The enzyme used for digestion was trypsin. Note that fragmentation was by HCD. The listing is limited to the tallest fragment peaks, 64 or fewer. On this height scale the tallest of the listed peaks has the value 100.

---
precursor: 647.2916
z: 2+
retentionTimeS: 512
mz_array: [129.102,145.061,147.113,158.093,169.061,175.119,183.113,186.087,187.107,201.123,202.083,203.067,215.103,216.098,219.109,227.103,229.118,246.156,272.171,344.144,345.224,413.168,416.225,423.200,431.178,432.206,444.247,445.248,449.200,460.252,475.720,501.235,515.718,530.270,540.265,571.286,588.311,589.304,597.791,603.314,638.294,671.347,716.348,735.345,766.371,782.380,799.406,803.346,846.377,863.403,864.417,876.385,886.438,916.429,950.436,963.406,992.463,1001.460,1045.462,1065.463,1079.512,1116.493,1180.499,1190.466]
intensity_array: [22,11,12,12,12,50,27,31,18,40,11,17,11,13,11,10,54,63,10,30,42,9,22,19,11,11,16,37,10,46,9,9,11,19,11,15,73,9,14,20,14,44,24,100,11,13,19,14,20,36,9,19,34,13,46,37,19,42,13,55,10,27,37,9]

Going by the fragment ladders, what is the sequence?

With m/z 647.2916 and charge 2+, the precursor has a neutral mass of 1292.569 Da.

Reading from the C-terminal end, the y series starts at water plus a proton (19.018):
y1 175.119: +156.101 = R
y2 246.156: +71.037 = A
y3 345.224: +99.068 = V
y4 460.252: +115.028 = D
y5 588.311: +128.059 = Q
y6 735.345: +147.034 = M(+15.99)
y7 863.403: +128.058 = Q
y8 950.436: +87.033 = S
y9 1065.463: +115.027 = D
y10 1180.499: +115.036 = D
From the final y ion to the full peptide (MH+): 113.08 = L/I

We read the b series from the N-terminus, starting from a proton (1.007):
b2 229.118: +228.111 = a gap, perhaps D + L/I, or E + V, or M + P
b3 344.144: +115.026 = D
b4 431.178: +87.034 = S

The peptide in the match is LDDSQM(ox)QDVAR, at 1292.567 Da by calculation. The masses do not tell L from I, so that choice is not read from the ladders.

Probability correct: 99%
Peak identities: {"y1-NH3": 158.093, "y1": 175.119, "DV-CO internal": 187.107, "a2": 201.123, "DS internal": 203.067, "DV internal": 215.103, "SQ internal": 216.098, "b2": 229.118, "y2": 246.156, "b3": 344.144, "y3": 345.224, "b4-H2O": 413.168, "y7-H2O 2+": 423.200, "b4": 431.178, "y7 2+": 432.206, "y4": 460.252, "y8 2+": 475.720, "y5-NH3": 571.286, "y5": 588.311, "y6-CH4SO": 671.347, "y6": 735.345, "y7-CH4SO": 799.406, "y7-NH3": 846.377, "y7": 863.403, "y8-CH4SO": 886.438, "y8": 950.436, "y9-CH4SO": 1001.460, "y9": 1065.463, "y10-CH4SO": 1116.493, "y10": 1180.499}